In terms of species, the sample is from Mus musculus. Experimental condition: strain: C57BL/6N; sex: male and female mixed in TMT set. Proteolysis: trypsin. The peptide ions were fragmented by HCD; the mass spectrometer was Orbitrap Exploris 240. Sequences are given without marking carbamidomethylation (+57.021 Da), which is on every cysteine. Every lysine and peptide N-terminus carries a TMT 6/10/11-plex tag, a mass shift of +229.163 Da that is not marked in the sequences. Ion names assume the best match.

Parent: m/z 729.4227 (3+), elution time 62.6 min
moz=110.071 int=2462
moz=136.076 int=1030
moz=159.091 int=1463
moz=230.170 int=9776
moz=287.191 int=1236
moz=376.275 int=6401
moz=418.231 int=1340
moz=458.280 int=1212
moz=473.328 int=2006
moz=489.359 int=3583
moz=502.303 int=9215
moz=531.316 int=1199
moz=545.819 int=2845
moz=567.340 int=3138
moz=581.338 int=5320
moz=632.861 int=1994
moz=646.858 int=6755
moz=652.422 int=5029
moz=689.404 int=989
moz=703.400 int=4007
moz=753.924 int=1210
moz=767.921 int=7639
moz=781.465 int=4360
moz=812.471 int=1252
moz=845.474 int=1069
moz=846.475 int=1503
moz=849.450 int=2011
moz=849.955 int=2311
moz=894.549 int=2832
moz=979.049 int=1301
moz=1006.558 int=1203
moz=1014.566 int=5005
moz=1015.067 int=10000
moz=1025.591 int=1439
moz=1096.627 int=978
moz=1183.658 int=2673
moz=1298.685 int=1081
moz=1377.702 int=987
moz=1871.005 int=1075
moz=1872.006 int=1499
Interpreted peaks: [(136.08, "Y immonium"), (230.17, "tag ion"), (287.19, "b1+"), (376.28, "y1+"), (418.23, "b2+"), (489.36, "y2+"), (502.30, "b5++"), (531.32, "b3+"), (545.82, "b6++"), (581.34, "b7++"), (646.86, "b8++"), (652.42, "y3+"), (703.40, "b9++"), (767.92, "b10++"), (781.47, "y4+"), (849.45, "b11++"), (849.96, "b11++ isotope"), (894.55, "y5+"), (1025.59, "y6+"), (1096.63, "y7+"), (1183.66, "y8+"), (1298.69, "y9+")]
Best match: GMLKDSAMLEYLK
Confidence: 0.99
Monoisotopic mass: 2185.2459 Da | Precursor mass error: +0.2 ppm | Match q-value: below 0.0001 | Source protein: Ezrin (Ezr, P26040) | Taxon: Mus musculus | Measured neutral mass: 2185.246 Da | Order not shown by the fragments: none